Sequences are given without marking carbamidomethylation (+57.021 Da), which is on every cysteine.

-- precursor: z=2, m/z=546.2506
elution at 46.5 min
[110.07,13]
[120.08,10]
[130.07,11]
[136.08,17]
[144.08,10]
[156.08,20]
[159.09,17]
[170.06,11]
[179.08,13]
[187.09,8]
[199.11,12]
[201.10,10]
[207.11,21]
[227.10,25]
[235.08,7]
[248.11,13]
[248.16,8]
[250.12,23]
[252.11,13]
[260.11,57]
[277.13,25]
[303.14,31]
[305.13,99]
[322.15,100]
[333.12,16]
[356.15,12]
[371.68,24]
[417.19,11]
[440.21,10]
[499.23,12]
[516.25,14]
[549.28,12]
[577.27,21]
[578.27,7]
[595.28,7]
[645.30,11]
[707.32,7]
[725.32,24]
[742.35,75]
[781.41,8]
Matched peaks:
303.14 → y2
417.19 → y3
516.25 → y4
645.30 → y5
742.35 → y6
371.68 → y6++
499.23 → y4-NH3
725.32 → y6-NH3
322.15 → a2
199.11 → internal PE-CO
227.10 → internal PE
252.11 → internal NH
440.21 → internal PEVN
577.27 → internal PEVNH
110.07 → immonium H
120.08 → immonium F
136.08 → immonium Y
159.09 → immonium W
Sequence: WYPEVNHF, 99%
Intensity explained: 52%; From protein: Rho-related GTP-binding protein RhoD (RHOD, O00212); Residues: 111-118; Taxon: Homo sapiens; Order not fixed by the main ion series: W1-Y2, H7-F8

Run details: Taxon: Homo sapiens. MS/MS fragmentation: HCD.